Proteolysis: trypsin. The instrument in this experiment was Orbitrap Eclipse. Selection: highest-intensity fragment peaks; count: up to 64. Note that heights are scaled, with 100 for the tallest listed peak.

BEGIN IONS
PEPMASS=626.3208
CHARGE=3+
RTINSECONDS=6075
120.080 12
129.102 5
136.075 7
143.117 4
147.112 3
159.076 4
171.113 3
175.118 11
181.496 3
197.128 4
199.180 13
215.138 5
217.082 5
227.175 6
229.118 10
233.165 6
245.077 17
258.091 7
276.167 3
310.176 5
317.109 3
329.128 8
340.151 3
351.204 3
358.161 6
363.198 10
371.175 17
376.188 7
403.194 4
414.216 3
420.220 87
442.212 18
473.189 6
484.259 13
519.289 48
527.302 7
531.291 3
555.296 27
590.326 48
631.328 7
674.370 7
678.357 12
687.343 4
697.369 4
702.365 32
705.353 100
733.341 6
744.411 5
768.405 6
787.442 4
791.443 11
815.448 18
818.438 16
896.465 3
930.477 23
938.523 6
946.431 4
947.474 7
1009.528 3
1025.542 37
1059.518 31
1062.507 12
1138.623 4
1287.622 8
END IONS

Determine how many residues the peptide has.
17 residues long.

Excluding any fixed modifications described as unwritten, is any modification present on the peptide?
Yes. Reportable: carbamidomethylation on C3.

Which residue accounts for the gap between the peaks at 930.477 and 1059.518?
The gap comes to 129.041. The residue that fits is glutamate (E), residue mass 129.043.

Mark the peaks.
705.353 = y7; 420.220 = y4; 590.326 = y6; 519.289 = y5; 702.365 = b6; 1059.518 = b9; 555.296 = b5; 930.477 = b8; 442.212 = b4; 815.448 = b7; 371.175 = internal-PC[Carbamidomethyl]I; 245.077 = internal-DE; 818.438 = y8; 484.259 = internal-PC[Carbamidomethyl]II; 199.180 = internal-II-CO; 120.080 = immonium F; 1062.507 = y10; 175.118 = y1; 229.118 = internal-ID; 363.198 = y3; 1287.622 = b11; 329.128 = b3; 527.302 = a5; 258.091 = internal-PC[Carbamidomethyl]; 674.370 = a6; 631.328 = internal-PC[Carbamidomethyl]IIF; 376.188 = internal-FID; 947.474 = y9; 358.161 = internal-IDE; 227.175 = internal-II; 473.189 = internal-DEID; 217.082 = internal-DE-CO; 744.411 = internal-PC[Carbamidomethyl]IIFI; 143.117 = internal-AV-CO; 403.194 = y4-NH3; 687.343 = y7-H2O; 340.151 = internal-IDE-H2O; 276.167 = y2; 414.216 = a4; 171.113 = internal-AV

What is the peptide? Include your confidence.
APC[Carbamidomethyl]IIFIDEIDAVGSTR (prob. 99%)

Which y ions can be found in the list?
y1, y2, y3, y4, y5, y6, y7, y8, y9 and y10.

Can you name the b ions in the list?
b3, b4, b5, b6, b7, b8, b9 and b11.

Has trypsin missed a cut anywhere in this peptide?
Missed sites: 0.